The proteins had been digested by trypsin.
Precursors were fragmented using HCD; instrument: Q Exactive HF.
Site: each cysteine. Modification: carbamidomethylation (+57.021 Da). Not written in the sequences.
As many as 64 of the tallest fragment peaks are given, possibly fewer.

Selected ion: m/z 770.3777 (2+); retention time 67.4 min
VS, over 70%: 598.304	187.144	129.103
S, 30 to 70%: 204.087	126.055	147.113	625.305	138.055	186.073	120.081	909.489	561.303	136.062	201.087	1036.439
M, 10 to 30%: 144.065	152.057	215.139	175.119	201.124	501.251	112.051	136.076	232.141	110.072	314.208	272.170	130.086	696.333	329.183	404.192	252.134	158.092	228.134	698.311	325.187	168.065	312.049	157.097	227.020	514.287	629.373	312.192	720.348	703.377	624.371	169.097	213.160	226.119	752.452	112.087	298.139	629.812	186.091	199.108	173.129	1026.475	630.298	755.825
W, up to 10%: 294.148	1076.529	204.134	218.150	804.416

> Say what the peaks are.
y1 +K (147.113); y2 +M(+15.99) (294.148); y5 +PSF (625.305); y6 +A (696.333); y10 (1026.475); b2 +TI (215.139); b3 +N (329.183); y1-18 (129.103); y1-17 (130.086); y5-64 (561.303); y7-64 (703.377); y11-64 (1076.529); a2 (187.144); immonium F (120.081)

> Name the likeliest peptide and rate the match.
TINANSATAAPSFM(+15.99)K
Chance of being right: 99%
Competing matches: none

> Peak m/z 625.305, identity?
The peak at m/z 625.305 belongs to y5, i.e. the last 5 residues (PSFMK), charge 1+.

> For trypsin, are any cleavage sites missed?
None present.

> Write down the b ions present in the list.
b2 and b3.